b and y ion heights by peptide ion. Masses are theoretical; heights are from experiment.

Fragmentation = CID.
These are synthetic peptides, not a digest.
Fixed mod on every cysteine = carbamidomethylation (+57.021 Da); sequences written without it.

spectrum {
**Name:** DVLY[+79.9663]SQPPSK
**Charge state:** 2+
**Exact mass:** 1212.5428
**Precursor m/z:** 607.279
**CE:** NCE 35
m/z (Th)	rel_int	Annotation
500.231	100	y8^2+
428.250	39	y4
886.371	33	y7
786.307	23	b6
999.455	21	y8
643.341	18	y6
571.216	15	b4
215.103	7	b2
328.187	6	b3
556.309	5	y5
658.248	4	b5
331.198	2	y3
549.765	2	y9^2+
1067.444	2	b9
883.360	1	b7
}

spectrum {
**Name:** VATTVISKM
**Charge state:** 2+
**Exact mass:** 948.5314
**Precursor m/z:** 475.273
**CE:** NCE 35
m/z (Th)	rel_int	Annotation
800.488	100	b8
779.433	45	y7
400.747	35	b8^2+
150.058	27	y1
365.185	24	y3
585.361	23	b6
278.153	16	y2
171.113	15	b2
577.338	14	y5
678.385	13	y6
672.393	11	b7
390.220	9	y7^2+
373.208	7	b4
272.160	6	b3
425.739	4	y8^2+
850.470	4	y8
}

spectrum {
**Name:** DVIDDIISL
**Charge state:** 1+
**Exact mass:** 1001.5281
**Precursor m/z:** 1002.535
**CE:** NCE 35
m/z (Th)	rel_int	Annotation
784.409	100	b7
671.325	83	b6
871.441	61	b8
558.241	16	b5
443.214	6	b4
788.440	3	y7
328.187	2	b3
675.356	2	y6
445.302	1	y4
}

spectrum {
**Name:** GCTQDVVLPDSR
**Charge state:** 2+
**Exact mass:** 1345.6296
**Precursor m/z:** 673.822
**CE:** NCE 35
m/z (Th)	rel_int	Annotation
474.231	100	y4
873.413	71	b8
587.315	52	y5
686.383	30	y6
760.329	28	b7
661.261	16	b6
262.151	11	y2
900.479	8	y8
785.452	5	y7
565.296	4	y10^2+
562.193	3	b5
1028.537	3	y9
1085.493	3	b10
1129.585	3	y10
447.166	2	b4
645.311	2	y11^2+
377.178	1	y3
}

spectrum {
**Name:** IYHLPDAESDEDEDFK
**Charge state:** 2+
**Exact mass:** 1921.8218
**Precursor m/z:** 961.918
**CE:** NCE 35
m/z (Th)	rel_int	Annotation
1396.539	100	y12
823.844	26	y14^2+
414.214	24	b3
527.298	19	b4
1509.623	14	y13
1629.655	11	b14
1184.459	9	y10
782.320	6	y6
897.347	5	y7
939.457	5	b8
905.376	4	y15^2+
984.379	4	y8
1141.516	4	b10
1385.586	4	b12
538.251	3	y4
739.377	3	b6
810.414	3	b7
294.181	2	y2
653.278	2	y5
755.315	2	y13^2+
1113.422	2	y9
1270.559	2	b11
1299.486	2	y11
815.331	1	b14^2+
888.865	1	b15^2+
1514.628	1	b13
1646.682	1	y14
1776.724	1	b15
}

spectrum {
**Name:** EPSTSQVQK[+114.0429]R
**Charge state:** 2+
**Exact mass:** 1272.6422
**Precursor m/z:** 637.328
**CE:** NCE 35
m/z (Th)	rel_int	Annotation
545.315	100	y3
417.257	60	y2
644.384	50	y4
524.281	43	y8^2+
859.474	33	y6
572.807	24	y9^2+
772.442	21	y5
630.273	20	b6
480.765	14	y7^2+
729.341	8	b7
1047.554	6	y8
857.400	5	b8
430.241	3	y6^2+
502.214	3	b5
227.103	2	b2
314.135	2	b3
960.522	2	y7
1099.538	2	b9
1144.607	2	y9
}

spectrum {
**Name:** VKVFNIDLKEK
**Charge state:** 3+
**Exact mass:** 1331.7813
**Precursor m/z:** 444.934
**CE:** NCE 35
m/z (Th)	rel_int	Annotation
276.155	100	y2
553.316	83	y9^2+
316.684	78	y5^2+
373.226	57	y6^2+
529.324	57	b9^2+
430.248	48	y7^2+
617.364	42	y10^2+
228.171	33	b2
474.307	28	b4
408.734	26	b7^2+
588.350	26	b5
632.361	26	y5
593.845	24	b10^2+
859.488	16	y7
259.171	15	y4^2+
503.782	15	y8^2+
147.113	12	y1
517.334	12	y4
327.239	11	b3
404.250	9	y3
816.461	8	b7
294.679	6	b5^2+
202.629	2	y3^2+
237.657	2	b4^2+
465.276	2	b8^2+
745.445	2	y6
929.545	2	b8
701.434	1	b6
1006.557	1	y8
}